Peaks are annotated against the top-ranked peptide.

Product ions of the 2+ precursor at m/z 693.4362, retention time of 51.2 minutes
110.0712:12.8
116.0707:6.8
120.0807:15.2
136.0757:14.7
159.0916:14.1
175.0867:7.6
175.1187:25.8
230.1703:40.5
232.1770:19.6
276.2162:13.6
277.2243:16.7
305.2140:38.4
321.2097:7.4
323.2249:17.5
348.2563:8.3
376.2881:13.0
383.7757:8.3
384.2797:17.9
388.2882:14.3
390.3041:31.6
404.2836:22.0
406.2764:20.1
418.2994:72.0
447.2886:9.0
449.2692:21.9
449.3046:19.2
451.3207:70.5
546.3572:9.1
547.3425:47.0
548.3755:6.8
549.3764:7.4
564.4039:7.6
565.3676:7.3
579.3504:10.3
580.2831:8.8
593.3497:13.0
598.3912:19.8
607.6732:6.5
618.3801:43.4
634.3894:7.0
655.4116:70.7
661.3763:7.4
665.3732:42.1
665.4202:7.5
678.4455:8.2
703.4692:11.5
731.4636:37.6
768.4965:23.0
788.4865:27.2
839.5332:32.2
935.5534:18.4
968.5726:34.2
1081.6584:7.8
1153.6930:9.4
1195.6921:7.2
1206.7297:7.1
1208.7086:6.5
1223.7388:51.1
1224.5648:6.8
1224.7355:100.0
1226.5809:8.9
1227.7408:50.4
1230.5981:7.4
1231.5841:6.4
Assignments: 120.0807 (imm F); 305.2140 (intact tag); 390.3041 (a(1)+); 418.2994 (b(1)+); 451.3207 (y(1)+); 547.3425 (b(2)+); 598.3912 (y(2)+); 618.3801 (b(3)+); 655.4116 (y(3)+); 703.4692 (a(4)+); 731.4636 (b(4)+); 768.4965 (y(4)+); 788.4865 (b(5)+); 839.5332 (y(5)+); 935.5534 (b(6)+); 968.5726 (y(6)+)
Candidate: [TMTpro]-IEALGFK[TMTpro] 0.99
Monoisotopic mass: 1384.8575 Da; Error: +0.2 ppm; Share of listed intensity explained: 44%

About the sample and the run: The sample derives from Mus musculus. Recorded for this sample: extract: streptavidin-enriched biotinylated proteins; fraction: fraction 1. enzyme=trypsin. Spectra were acquired by HCD fragmentation.